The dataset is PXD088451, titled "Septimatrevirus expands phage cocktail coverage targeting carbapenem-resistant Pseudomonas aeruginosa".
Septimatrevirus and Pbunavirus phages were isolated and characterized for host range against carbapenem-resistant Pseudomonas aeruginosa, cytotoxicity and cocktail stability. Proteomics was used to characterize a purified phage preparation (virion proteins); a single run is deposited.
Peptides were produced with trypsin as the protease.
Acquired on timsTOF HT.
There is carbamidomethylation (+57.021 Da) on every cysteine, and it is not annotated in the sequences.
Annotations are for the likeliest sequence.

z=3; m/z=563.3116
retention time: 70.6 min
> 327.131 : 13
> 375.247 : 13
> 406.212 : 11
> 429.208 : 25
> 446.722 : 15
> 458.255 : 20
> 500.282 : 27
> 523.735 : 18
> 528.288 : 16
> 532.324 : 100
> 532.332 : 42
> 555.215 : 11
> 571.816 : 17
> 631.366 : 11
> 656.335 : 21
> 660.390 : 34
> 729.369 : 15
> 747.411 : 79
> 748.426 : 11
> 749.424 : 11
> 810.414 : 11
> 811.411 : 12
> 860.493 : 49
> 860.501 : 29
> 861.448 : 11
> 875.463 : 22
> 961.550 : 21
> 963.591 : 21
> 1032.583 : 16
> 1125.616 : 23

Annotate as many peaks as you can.
532.324 = y4; 660.390 = y5 +Q; 747.411 = y6 +S; 860.501 = y7 +L; 961.550 = y8 +T; 1032.583 = y9 +A; 429.208 = b4; 528.288 = b5 +V; 656.335 = b6 +Q; 571.816 = y10-H2O^2+; 810.414 = b8-H2O; 500.282 = a5

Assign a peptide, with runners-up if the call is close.
NSQVVQATLSQPLFR
ID confidence: 99%

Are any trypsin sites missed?
Zero missed sites.